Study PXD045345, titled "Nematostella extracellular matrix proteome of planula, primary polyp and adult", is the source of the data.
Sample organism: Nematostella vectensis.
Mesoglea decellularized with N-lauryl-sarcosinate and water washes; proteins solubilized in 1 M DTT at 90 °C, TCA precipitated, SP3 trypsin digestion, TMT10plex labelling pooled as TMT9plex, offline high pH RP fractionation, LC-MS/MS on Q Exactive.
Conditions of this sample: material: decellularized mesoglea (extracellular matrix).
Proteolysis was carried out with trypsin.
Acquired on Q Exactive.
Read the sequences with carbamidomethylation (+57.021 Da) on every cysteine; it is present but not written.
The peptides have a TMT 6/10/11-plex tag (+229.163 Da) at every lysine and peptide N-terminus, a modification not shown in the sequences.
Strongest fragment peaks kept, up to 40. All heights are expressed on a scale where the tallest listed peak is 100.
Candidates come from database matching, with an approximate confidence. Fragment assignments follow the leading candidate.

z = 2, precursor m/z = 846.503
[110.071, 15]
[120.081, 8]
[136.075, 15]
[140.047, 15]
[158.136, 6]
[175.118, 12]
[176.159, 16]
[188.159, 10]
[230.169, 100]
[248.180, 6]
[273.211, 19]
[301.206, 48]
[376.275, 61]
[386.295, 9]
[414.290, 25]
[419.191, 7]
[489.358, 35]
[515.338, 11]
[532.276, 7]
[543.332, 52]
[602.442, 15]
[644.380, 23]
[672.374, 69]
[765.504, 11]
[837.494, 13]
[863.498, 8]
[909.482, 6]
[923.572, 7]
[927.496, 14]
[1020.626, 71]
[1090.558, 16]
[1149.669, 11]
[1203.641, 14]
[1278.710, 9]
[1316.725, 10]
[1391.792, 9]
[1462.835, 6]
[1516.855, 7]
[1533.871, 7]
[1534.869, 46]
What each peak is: 376.275 (y1+), 489.358 (y2+), 602.442 (y3+), 765.504 (y4+), 923.572 (y6+), 1020.626 (y7+), 1149.669 (y8+), 1278.710 (y9+), 1391.792 (y10+), 301.206 (b1+), 414.290 (b2+), 543.332 (b3+), 672.374 (b4+), 927.496 (b7+), 1090.558 (b8+), 1203.641 (b9+), 1316.725 (b10+), 909.482 (b7-H2O+), 273.211 (a1+), 386.295 (a2+), 515.338 (a3+), 644.380 (a4+), 837.494 (p-H2O++), 419.191 (internal-PGTY), 532.276 (internal-PGTYI), 136.075 (Y immonium), 230.169 (tag ion)
Rank 1: ALEEPGTYILK - 0.99
Modified residues: only the fixed ones; Elemental formula: C73[13C]8H132N14[15N]2O22; Matched intensity: 81%; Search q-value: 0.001; Protein match: Calponin-homology (CH) domain-containing protein (NEMVEDRAFT_v1g239614, A7RNL3)